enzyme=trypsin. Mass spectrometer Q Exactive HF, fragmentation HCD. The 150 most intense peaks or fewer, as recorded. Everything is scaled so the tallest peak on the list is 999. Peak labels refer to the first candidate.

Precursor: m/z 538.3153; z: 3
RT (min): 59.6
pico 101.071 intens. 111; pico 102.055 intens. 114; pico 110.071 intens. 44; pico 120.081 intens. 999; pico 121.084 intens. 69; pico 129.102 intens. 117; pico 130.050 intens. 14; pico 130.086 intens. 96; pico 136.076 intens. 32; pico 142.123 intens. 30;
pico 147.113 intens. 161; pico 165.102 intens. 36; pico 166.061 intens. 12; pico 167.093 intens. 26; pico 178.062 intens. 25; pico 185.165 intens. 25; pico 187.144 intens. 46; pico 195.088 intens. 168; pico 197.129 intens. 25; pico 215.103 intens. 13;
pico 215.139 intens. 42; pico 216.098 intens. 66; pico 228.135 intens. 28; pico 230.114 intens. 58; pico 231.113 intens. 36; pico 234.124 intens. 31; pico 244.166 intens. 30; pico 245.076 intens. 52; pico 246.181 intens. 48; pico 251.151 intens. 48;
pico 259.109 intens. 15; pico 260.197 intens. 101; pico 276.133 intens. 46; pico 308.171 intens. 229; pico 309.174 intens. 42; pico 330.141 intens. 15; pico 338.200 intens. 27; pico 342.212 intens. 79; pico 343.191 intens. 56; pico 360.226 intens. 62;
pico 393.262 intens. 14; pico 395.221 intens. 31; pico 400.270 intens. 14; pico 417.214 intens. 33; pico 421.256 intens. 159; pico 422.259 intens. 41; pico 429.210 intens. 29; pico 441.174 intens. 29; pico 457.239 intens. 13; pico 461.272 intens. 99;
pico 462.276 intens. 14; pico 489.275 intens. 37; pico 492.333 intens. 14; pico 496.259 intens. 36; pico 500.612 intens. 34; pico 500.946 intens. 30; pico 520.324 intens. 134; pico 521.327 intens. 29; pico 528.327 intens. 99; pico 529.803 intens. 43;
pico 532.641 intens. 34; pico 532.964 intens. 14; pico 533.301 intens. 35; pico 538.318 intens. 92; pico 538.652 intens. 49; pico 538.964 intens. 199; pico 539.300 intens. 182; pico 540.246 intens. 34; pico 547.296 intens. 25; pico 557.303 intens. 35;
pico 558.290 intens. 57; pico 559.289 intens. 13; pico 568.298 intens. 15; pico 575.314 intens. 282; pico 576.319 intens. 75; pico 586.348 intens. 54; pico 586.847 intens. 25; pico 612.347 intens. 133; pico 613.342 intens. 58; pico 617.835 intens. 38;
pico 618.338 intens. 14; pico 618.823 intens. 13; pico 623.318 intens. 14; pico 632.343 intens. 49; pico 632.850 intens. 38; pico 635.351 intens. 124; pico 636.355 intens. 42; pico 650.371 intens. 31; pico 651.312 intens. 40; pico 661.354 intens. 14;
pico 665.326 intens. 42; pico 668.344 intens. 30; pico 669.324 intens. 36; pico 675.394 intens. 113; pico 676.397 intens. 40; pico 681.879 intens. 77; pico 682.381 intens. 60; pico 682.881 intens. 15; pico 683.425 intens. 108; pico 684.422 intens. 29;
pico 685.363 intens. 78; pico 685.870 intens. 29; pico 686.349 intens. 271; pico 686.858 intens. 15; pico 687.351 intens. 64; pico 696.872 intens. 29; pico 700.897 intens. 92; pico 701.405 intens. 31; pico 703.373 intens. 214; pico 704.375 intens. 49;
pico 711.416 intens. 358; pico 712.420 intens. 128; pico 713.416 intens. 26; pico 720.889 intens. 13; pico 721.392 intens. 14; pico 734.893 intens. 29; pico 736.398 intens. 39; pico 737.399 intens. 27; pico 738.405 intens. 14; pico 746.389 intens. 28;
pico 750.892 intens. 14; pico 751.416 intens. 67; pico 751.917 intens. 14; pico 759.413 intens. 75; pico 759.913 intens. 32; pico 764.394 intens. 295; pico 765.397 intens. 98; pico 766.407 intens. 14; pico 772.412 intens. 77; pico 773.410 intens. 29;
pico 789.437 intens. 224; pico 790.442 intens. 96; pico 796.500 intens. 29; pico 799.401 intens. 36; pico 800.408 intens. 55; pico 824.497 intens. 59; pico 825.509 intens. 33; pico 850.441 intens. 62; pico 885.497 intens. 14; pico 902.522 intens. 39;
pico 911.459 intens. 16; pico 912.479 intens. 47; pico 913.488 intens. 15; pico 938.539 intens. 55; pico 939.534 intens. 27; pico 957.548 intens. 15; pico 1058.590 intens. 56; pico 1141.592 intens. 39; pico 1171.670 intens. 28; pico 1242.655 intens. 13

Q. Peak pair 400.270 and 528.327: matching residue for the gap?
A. The observed gap, 128.057, agrees with the residue mass of glutamine (Q), 128.059.

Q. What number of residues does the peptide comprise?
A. It contains 14 residues.

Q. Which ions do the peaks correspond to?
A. y1 = 147.113, y2 = 244.166, y3 = 400.270, y4 = 528.327, y5 = 675.394, y5^2 = 338.200, y6 = 789.437, y6^2 = 395.221, y7 = 902.522, y9^2 = 529.803, b2 = 215.103, b6 = 612.347, b7 = 711.416, b8 = 824.497, b9 = 938.539, y1-H2O = 129.102, y1-NH3 = 130.086, y6-NH3 = 772.412, y7-NH3 = 885.497, a8 = 796.500, p-NH3^3 = 532.641, p^3 = 538.318, int(AGV) = 228.135, immonium Q = 101.071, immonium F = 120.081, immonium F iso1 = 121.084, p^3 iso1 = 538.652, y5 iso1 = 676.397, b7 iso1 = 712.420, y6-NH3 iso1 = 773.410, y6 iso1 = 790.442, b9 iso1 = 939.534

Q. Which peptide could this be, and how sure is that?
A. VDRLAGVINFQRPK
Reliability: 0.99
Probable second peptide in the scan: GHILVDEFQNTNVK (3+, m/z 538.61): b2 = 195.088, y2 = 246.181, b3 = 308.171, y3 = 360.226, b4 = 421.256, y4 = 461.272, b5 = 520.324, y5 = 575.314, b6 = 635.351, y6 = 703.373, b7 = 764.394, y7 = 850.441, b8 = 911.459